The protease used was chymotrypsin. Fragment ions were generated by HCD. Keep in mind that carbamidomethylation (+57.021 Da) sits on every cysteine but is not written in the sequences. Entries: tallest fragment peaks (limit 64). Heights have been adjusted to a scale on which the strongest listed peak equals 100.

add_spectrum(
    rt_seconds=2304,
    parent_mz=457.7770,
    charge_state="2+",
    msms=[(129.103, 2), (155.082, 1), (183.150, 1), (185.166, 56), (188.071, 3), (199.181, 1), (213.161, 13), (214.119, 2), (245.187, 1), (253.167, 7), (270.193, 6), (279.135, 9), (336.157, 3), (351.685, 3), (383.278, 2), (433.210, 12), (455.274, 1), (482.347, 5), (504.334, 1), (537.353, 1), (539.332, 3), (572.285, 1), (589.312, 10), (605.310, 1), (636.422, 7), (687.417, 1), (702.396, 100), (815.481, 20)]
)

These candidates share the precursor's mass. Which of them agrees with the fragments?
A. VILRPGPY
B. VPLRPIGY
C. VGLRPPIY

The peptide is VILRPGPY (A). Per candidate, the matched b and y ions number 9 for A, 1 for B and 1 for C.

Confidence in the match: 99%
Matched peaks: {"155.082": "internal-PG", "185.166": "a2", "213.161": "b2", "270.193": "internal-LR", "279.135": "y2", "336.157": "y3", "383.278": "internal-ILR", "433.210": "y4", "482.347": "b4", "572.285": "y5-NH3", "589.312": "y5", "636.422": "b6", "702.396": "y6", "815.481": "y7"}